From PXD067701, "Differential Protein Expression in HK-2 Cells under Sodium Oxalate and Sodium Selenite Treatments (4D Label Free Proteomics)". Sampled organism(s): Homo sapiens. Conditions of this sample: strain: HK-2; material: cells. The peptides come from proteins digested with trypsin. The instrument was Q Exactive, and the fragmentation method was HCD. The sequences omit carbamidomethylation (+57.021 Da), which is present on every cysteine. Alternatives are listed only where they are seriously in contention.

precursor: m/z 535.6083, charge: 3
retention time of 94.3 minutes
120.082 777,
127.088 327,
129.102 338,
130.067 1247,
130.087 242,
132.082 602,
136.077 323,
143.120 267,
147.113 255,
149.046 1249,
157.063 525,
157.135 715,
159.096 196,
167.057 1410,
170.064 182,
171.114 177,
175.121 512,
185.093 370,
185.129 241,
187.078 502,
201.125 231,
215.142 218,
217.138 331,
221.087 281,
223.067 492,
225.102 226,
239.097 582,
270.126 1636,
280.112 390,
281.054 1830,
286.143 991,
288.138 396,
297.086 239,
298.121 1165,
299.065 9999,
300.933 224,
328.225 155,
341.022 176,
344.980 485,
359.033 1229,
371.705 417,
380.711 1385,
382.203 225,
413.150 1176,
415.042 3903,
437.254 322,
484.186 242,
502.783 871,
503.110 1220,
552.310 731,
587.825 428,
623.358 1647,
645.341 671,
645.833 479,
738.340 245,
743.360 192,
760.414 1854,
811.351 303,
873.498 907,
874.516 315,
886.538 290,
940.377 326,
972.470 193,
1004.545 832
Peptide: EWDAVMLHSFTLR
Posterior probability: 99%
Alternatives: nothing close
Chemical formula: C73H109N19O20S
Error: +13.3 ppm
Share of listed intensity explained: 28%
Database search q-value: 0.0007
Source protein: Pre-mRNA-processing factor 19 (PRPF19, Q9UMS4)
Residues: 81-93
Organism: Homo sapiens
Neutral mass: 1603.803 Da
Peptide ends: one end was not made by the enzyme
Residues whose order the peaks leave open: E1-W2, S9-L12
Marked peaks: 175.121 = y1, 623.358 = y5, 760.414 = y6, 380.711 = y6^2, 873.498 = y7, 437.254 = y7^2, 1004.545 = y8, 552.310 = y9^2, 587.825 = y10^2, 645.341 = y11^2, 371.705 = y6-H2O^2, 298.121 = b2-H2O, 413.150 = b3-H2O, 484.186 = b4-H2O, 288.138 = a2, 286.143 = internal DAV, 120.082 = immonium F